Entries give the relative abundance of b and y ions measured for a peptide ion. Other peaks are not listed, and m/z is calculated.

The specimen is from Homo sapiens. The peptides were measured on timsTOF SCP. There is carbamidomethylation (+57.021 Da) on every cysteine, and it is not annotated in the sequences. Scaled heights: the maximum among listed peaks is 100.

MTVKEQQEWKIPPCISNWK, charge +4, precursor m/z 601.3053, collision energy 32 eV
233.095 18 b2
333.192 47 y2
359.184 31 b6^2+
452.721 44 y7^2+
501.247 100 y8^2+
534.267 56 y4
589.301 61 b5
647.351 34 y5
701.363 42 b11^2+
717.360 23 b6
749.890 43 b12^2+
798.416 31 b13^2+
807.382 66 y6
845.419 28 b7
904.435 29 y7
974.461 37 b8
978.490 29 b16^2+
1001.487 26 y8
1114.571 7 y9
1160.541 33 b9

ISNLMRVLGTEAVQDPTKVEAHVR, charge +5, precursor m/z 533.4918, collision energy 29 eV
411.246 53 y3
419.748 65 y7^2+
482.283 68 y4
518.799 66 y9^2+
611.326 100 y5
640.341 90 y11^2+
710.394 79 y6
725.394 70 y13^2+
756.914 10 b14^2+
789.915 69 y14^2+
838.489 40 y7
868.950 33 y16^2+
939.537 58 y8

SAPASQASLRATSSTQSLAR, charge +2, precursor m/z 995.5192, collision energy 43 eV
246.156 52 y2
256.129 83 b3
446.272 100 y4
542.257 11 b6
574.331 82 y5
613.294 53 b7
700.326 53 b8
762.410 27 y7

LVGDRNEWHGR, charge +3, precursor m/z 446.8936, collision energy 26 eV
232.140 14 y2
369.199 21 y3
477.736 32 y7^2+
535.250 34 y8^2+
555.279 24 y4
563.760 100 y9^2+
613.295 77 y10^2+
655.352 25 b6
684.321 3 y5
784.395 8 b7
798.364 11 y6
970.474 8 b8

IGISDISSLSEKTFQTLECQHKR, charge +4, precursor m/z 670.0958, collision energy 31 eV
284.197 58 b3
303.214 47 y2
364.685 100 y5^2+
440.273 47 y3
485.748 58 y7^2+
486.256 82 b5
536.272 39 y8^2+
568.331 88 y4
599.340 78 b6
600.301 43 y9^2+
666.356 71 b13^2+
724.359 72 y11^2+
728.362 40 y5
788.407 45 y12^2+
857.405 55 y6
896.444 65 y14^2+
1040.018 60 y17^2+

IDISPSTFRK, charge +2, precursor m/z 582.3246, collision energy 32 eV
229.118 34 b2
342.202 48 b3
429.234 6 b4
526.287 29 b5
551.330 24 y4
613.319 42 b6
638.362 51 y5
735.415 100 y6
822.447 82 y7
935.531 21 y8
1017.536 22 b9
1050.558 11 y9